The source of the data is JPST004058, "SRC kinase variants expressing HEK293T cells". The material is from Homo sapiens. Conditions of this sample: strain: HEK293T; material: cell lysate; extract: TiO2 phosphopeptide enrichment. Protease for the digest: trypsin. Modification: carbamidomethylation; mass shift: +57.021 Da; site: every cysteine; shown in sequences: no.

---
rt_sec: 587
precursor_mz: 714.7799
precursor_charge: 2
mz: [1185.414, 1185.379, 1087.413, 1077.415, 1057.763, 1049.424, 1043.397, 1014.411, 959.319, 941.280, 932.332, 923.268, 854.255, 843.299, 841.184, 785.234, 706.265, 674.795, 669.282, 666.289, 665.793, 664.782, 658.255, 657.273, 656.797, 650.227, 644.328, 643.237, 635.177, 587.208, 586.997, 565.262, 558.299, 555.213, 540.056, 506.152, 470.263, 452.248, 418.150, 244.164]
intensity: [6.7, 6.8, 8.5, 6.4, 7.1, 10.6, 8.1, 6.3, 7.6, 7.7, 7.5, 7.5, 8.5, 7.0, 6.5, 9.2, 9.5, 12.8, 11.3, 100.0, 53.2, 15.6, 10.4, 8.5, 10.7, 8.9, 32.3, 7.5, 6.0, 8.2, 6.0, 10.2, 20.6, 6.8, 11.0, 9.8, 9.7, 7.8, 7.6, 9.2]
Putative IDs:
- GRS[Phospho]ECDSSPEPK	90%
Mods: phosphorylation on S3
Formula: C52H86N17O26PS
Calculated monoisotopic mass: 1427.5388 Da
Precursor error: +4.5 ppm
Explained intensity: 30%
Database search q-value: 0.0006
Source protein: Serine/arginine repetitive matrix protein 2 (SRRM2, Q9UQ35)
Residues: 1476-1487
Protein's organism: Homo sapiens
Order not shown by the fragments: G1-D6, P9-E10, P11-K12
Explained peaks:
* 244.164 = y2
* 470.263 = y4
* 644.328 = y6
* 785.234 = b6
* 452.248 = y4-H2O
* 854.255 = b7-H2O
* 941.280 = b8-H2O
* 1087.413 = b10-H3PO4
* 665.793 = parent-H3PO4 2+
* 706.265 = parent-NH3 2+